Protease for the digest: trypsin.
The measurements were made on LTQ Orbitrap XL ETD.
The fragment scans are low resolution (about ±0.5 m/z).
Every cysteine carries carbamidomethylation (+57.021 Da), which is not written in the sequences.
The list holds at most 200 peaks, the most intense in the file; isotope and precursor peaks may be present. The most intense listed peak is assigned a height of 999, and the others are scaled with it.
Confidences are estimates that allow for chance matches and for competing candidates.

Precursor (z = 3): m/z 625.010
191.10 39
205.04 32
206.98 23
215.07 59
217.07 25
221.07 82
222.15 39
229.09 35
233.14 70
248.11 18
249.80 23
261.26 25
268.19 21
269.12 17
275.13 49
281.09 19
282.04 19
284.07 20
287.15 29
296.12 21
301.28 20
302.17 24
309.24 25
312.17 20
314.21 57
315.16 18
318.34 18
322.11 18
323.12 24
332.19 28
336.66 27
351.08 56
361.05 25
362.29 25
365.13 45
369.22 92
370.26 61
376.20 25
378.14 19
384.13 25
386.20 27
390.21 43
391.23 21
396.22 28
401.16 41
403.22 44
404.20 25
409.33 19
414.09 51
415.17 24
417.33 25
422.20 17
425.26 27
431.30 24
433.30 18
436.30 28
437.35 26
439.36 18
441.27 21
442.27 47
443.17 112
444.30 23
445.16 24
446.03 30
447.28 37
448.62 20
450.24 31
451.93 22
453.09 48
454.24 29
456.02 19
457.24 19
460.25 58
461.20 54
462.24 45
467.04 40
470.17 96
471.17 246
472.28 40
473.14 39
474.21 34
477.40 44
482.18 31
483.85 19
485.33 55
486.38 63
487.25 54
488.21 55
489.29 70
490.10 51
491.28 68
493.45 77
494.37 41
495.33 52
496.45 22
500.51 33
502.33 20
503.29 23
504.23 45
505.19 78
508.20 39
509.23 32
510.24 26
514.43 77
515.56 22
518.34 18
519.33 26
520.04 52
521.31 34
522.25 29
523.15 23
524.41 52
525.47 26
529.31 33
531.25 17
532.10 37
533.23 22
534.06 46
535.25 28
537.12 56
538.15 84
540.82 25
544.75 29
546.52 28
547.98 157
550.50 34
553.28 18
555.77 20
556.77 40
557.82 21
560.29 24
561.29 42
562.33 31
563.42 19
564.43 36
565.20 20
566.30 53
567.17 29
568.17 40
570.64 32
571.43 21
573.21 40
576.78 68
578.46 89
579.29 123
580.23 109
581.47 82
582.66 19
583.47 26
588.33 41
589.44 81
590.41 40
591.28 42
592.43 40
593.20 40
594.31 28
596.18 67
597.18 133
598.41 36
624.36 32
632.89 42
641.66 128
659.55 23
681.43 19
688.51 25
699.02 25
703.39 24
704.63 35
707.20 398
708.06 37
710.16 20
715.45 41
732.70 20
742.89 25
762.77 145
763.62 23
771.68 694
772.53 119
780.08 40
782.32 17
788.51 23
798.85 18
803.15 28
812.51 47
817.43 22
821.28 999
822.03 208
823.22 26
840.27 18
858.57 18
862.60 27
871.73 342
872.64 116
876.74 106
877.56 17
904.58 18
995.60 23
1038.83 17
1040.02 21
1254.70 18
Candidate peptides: {"MTVEMENPLILLVDKK": 0.99}
Formula: C83H145N19O25S2 | Calculated mass: 1872.0100 Da | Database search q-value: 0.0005 | Neutral mass: 1872.008 Da | Stretches of unproven order: E6-I10
Peak annotations: 233.14: b2; 275.13: y2; 332.19: b3; 390.21: y3; 443.17: b4-H2O; 444.30: b4-H2O isotope; 471.17: y8^2 or y4-H2O; 489.29: y4; 547.98: y14^3; 641.66: y11^2; 707.20: y12^2; 715.45: y6; 762.77: y13-H2O^2 or y13-NH3^2; 771.68: y13^2; 821.28: y14^2; 871.73: y15^2